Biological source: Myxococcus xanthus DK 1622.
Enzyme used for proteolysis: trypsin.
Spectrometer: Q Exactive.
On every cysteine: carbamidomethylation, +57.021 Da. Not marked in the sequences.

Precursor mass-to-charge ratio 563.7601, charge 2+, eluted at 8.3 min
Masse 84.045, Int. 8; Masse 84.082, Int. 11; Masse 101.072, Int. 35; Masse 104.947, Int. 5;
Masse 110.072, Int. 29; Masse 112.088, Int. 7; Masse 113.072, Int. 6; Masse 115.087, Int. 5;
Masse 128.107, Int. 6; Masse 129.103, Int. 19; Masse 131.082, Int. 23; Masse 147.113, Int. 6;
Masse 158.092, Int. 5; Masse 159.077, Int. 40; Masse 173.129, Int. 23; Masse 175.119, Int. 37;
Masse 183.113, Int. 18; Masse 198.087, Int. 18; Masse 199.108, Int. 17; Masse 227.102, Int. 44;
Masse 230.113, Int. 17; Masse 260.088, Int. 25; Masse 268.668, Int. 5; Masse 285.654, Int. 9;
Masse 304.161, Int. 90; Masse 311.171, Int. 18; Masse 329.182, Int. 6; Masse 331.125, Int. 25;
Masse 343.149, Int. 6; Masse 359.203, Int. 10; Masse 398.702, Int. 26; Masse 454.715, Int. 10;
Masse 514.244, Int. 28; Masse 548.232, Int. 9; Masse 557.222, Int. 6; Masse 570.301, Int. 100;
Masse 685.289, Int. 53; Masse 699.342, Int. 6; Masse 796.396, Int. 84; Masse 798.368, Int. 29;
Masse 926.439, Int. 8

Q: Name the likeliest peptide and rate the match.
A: {"ASGDPEPNPSR": 0.99}

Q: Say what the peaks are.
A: y1 = 175.119, y3 = 359.203, y5 = 570.301, y5^2 = 285.654, y6 = 699.342, y7 = 796.396, y7^2 = 398.702, b2 = 159.077, b4 = 331.125, b6 = 557.222, y1-NH3 = 158.092, b3-H2O = 198.087, a2 = 131.082, internal PE-CO = 199.108, internal PE = 227.102, internal SGD = 260.088, imm E-H2O = 84.045, imm R-NH3 = 112.088
Probable second peptide in the scan: VTQLHEDER (2+, m/z 563.78): y2 = 304.161, b3 = 329.182, y4 = 548.232, y5 = 685.289, y7 = 926.439